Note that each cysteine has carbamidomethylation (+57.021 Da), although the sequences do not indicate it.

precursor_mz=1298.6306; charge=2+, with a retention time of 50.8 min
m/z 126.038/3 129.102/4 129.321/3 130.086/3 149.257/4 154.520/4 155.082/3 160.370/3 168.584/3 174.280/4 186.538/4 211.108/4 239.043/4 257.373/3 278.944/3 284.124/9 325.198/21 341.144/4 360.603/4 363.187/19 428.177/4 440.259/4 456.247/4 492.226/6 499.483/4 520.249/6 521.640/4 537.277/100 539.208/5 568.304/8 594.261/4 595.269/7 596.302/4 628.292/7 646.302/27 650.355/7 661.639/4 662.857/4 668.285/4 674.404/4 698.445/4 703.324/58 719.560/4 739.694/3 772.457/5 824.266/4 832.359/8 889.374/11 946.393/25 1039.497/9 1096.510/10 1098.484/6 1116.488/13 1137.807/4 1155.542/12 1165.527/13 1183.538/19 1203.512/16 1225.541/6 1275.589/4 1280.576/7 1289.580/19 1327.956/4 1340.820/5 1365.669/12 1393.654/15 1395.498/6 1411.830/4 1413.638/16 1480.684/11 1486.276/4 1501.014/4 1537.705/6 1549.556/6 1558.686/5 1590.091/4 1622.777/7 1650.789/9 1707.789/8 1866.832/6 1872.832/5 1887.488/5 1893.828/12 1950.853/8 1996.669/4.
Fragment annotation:
y3 +SEK	363.187
y4 +E	492.226
y6 +PG	646.302
y7 +G	703.324
y8 +E	832.359
y9 +G	889.374
y10 +G	946.393
y12 +GL	1116.488
b3 +PAR	325.198
b5 +PN(deam)	537.277
b6 +L	650.355
b11	1039.497
b12 +G	1096.510
b13 +S	1183.538
y1-H2O	129.102
y1-NH3	130.086
y6-H2O	628.292
y12-H2O	1098.484
b5-NH3	520.249
GP internal	155.082
EGP internal	284.124
GEGP internal	341.144
Likeliest peptide: PARPN(deam)LSGSSAGSPLSGLGGEGPGESEK (high, 90%)
Modifications: deamidation on N5
Monoisotopic mass: 2595.2413 Da
Precursor mass error: +2.1 ppm
Protein's organism: Homo sapiens
Neutral mass: 2595.247 Da

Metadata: Source organism: Homo sapiens. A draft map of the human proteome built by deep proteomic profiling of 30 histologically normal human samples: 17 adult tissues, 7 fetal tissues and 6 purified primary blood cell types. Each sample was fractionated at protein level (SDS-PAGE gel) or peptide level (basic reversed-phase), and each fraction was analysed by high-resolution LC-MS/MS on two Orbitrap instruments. enzyme=trypsin. Note that fragmentation was by HCD.